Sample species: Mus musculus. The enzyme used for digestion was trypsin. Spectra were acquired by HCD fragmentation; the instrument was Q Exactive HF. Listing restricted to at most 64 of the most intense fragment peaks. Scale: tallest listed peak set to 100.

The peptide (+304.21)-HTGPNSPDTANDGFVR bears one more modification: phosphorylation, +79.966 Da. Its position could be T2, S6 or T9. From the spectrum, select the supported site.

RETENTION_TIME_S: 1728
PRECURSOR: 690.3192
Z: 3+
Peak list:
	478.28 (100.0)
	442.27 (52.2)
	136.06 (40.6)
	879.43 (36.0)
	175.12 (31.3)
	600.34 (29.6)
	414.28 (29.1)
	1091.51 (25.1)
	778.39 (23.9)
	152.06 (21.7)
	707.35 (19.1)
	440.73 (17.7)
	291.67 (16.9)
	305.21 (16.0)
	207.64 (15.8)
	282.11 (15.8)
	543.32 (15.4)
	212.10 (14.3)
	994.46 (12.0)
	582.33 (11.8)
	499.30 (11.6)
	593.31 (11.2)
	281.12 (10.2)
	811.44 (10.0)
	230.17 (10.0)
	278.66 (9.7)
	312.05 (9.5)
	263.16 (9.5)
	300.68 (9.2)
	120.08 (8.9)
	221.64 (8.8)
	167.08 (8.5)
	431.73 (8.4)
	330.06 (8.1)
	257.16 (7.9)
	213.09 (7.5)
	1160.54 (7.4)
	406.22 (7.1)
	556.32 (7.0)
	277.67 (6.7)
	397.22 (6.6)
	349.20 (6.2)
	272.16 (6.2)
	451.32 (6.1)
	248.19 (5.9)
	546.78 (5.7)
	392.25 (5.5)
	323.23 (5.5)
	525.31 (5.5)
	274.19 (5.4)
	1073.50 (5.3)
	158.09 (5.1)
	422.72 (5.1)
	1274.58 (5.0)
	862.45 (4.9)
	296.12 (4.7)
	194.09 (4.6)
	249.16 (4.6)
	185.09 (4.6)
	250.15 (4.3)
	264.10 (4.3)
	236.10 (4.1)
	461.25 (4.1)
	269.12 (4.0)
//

S6 carries the modification: (+304.21)-HTGPNS(+79.97)PDTANDGFVR. It is S6, and not T9, that fits y8+ at 879.43, y9+ at 994.46 and y10+ at 1091.51. The ions b2+ at 543.32, b3+ at 600.34 and b5+ at 811.44 fit S6 and not T2.

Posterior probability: 99%
Peak assignments:
m/z 478.28: y4+
m/z 442.27: b1+
m/z 879.43: y8+
m/z 175.12: y1+
m/z 600.34: b3+
m/z 414.28: a1+
m/z 1091.51: y10+
m/z 778.39: y7+
m/z 707.35: y6+
m/z 440.73: b6-H3PO4++
m/z 291.67: b3-H2O++
m/z 305.21: whole tag
m/z 543.32: b2+
m/z 212.10: int PN
m/z 994.46: y9+
m/z 582.33: b3-H2O+
m/z 593.31: y5+
m/z 811.44: b5+
m/z 263.16: b2-H2O++
m/z 300.68: b3++
m/z 120.08: imm(F)
m/z 221.64: b1++
m/z 257.16: y2-NH3+
m/z 213.09: int PD
m/z 1160.54: y11-H3PO4+
m/z 406.22: b5++
m/z 397.22: b5-H2O++
m/z 349.20: b4++
m/z 272.16: b2++
m/z 546.78: b8-H3PO4++
m/z 525.31: b2-H2O+
m/z 274.19: y2+
m/z 1073.50: y10-H2O+
m/z 158.09: y1-NH3+
m/z 1274.58: y12-H3PO4+
m/z 185.09: int PD-CO
m/z 461.25: y4-NH3+
m/z 269.12: int GPN